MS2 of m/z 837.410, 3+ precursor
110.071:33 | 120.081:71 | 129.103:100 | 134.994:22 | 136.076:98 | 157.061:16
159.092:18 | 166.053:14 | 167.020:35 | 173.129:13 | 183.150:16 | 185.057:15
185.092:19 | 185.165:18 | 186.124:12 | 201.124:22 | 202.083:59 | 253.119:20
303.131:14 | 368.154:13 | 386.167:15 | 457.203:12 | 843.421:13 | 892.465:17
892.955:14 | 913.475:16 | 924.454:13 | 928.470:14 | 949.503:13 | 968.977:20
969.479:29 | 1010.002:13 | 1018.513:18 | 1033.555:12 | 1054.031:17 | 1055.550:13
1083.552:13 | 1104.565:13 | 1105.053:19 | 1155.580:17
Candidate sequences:
#1 SNTTAVAEAWARLDHKFDLMYA (prob. 90%)
Modifications: none
Molecular formula: C112H168N30O34S
Bond coverage: 6 of 21
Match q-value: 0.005
Organism: Homo sapiens
Measured neutral mass: 2509.208 Da
Order not fixed by the main ion series: S1-N2, A7-M20, Y21-A22
Annotated peaks:
* 110.071 = H immonium
* 120.081 = F immonium
* 136.076 = Y immonium
* 159.092 = W immonium
* 185.057 = b2-NH3
* 202.083 = b2
* 253.119 = y2
* 303.131 = b3
* 386.167 = b4-H2O
* 457.203 = b5-H2O
* 924.454 = y15-H2O 2+
* 968.977 = y16 2+
* 969.479 = y16 2+ 13C
* 1010.002 = y17-NH3 2+
* 1018.513 = y17 2+
* 1054.031 = y18 2+
* 1104.565 = y19 2+

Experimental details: Organisms in this study: Escherichia coli and Homo sapiens. Recorded for this sample: strain: A549; material: cells. Protease: none. Acquisition: HCD on Orbitrap Exploris 480.